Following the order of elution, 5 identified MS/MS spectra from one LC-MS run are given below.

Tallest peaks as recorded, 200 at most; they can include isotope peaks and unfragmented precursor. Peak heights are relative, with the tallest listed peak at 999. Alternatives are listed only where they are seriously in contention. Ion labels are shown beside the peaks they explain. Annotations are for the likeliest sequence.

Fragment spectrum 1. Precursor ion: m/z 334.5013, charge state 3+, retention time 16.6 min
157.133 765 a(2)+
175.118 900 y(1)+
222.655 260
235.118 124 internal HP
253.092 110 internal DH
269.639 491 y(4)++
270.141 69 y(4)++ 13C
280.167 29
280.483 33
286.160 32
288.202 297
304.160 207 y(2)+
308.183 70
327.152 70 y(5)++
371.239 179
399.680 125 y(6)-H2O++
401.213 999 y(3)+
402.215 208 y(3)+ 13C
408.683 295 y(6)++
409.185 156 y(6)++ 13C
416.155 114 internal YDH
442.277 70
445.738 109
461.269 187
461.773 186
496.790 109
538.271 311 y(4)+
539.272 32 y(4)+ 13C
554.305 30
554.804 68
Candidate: AIYDHPER as its M+1 isotope
ID confidence: almost certain
Other possibilities: -
Mods: none; Bonds covered: 6 of 7; Order not shown by the fragments: A1-I2

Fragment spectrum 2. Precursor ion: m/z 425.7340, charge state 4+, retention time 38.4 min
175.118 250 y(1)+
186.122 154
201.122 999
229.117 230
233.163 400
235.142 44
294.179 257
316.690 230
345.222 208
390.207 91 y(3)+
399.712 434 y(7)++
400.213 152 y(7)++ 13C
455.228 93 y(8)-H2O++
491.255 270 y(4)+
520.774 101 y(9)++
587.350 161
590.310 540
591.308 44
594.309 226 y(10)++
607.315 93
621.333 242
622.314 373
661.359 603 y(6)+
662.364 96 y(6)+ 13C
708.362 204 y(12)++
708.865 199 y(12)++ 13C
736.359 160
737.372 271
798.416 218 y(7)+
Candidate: VGKDLFIQ(deam)HGLTTNR
ID confidence: highly likely
Other possibilities: -
Mods: deamidation on Q8; Bonds covered: 8 of 14; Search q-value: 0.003; Order not shown by the fragments: V1-K3, D4-L5, I7-Q8, G10-L11, T13-N14

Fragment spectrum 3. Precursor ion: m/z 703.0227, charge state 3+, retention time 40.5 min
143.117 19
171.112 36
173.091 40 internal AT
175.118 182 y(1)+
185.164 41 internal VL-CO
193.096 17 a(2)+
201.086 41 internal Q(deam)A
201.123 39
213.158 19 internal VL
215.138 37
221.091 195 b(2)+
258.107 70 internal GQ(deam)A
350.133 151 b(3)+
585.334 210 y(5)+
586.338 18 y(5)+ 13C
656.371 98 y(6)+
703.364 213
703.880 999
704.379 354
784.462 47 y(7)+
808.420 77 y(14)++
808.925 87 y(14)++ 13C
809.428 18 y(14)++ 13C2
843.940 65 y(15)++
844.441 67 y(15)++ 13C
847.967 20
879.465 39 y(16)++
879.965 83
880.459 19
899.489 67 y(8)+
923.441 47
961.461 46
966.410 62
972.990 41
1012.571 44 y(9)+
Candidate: YGQ(deam)AATQQM(ox)VLDKAPEIAR
ID confidence: highly likely
Other possibilities: YGQAATQQM(ox)VLDKAPEIAR as its M+1 isotope (less likely)
Either deamidation, or the instrument picked a heavier isotope.
Mods: deamidation on Q3 and oxidation on M9; Bonds covered: 10 of 18; Order not shown by the fragments: Y1-G2, T6-V10, P15-A18

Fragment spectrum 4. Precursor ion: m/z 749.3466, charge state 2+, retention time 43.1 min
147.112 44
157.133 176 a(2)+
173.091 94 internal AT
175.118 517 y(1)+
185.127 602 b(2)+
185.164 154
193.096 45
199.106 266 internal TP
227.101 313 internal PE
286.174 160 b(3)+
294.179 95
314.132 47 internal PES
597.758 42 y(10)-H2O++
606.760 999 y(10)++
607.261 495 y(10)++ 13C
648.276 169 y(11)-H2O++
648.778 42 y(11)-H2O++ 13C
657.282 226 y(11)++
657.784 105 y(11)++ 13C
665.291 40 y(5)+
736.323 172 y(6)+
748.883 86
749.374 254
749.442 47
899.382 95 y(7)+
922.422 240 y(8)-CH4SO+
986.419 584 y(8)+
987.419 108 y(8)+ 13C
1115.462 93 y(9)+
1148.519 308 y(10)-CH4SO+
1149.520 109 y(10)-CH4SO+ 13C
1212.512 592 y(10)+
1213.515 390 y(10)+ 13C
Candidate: IATPESYADM(ox)IDR
ID confidence: almost certain
Other possibilities: -
Mods: oxidation on M10; Bonds covered: 8 of 12; Order not shown by the fragments: I1-A2, D9-D12

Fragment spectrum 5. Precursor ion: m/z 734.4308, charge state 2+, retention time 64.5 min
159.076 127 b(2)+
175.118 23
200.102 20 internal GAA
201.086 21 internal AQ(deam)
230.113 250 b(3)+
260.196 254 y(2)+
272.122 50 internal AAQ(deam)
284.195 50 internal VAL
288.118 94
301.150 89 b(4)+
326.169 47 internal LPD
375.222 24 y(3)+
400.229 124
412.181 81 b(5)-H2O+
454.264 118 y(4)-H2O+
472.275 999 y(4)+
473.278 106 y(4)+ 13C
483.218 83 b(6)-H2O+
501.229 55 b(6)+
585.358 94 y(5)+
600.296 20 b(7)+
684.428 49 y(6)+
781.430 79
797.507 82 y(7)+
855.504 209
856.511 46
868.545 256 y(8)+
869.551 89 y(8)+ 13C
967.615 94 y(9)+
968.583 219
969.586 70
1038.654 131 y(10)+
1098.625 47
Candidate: TGAAQ(deam)AVALVLPDLK
ID confidence: highly likely
Other possibilities: TGAAQAVALVLPDLK as its M+1 isotope (less likely)
Either deamidation, or the instrument picked a heavier isotope.
Mods: deamidation on Q5; Bonds covered: 12 of 14; Order not shown by the fragments: T1-G2, L14-K15

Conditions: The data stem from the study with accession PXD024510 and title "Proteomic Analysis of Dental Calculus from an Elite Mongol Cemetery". Dental calculus demineralised and proteins extracted by SP3 modified for calculus, trypsin digestion; nanoLC on C18 HSS T3 column, Q Exactive or Q Exactive HF, data-dependent top-12 HCD. Sample details: organism: Homo sapiens; material: dental calculus (archaeological); extract: SP3 protein extraction, trypsin digest. Protease for the digest: trypsin.